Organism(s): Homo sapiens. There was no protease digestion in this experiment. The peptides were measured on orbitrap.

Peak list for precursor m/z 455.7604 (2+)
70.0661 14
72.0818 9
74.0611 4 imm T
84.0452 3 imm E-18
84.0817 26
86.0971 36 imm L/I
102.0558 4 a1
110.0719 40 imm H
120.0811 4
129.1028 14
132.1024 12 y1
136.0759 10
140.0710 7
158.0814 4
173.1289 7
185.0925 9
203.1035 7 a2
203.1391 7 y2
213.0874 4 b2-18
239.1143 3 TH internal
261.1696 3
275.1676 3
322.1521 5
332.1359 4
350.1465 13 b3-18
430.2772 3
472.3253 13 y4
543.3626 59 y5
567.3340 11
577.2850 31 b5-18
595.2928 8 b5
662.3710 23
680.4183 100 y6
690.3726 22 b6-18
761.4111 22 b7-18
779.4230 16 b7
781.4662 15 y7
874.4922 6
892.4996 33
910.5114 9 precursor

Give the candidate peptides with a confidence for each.
  ETHARIAL (high)

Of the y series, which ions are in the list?
y1, y2, y4, y5, y6 and y7.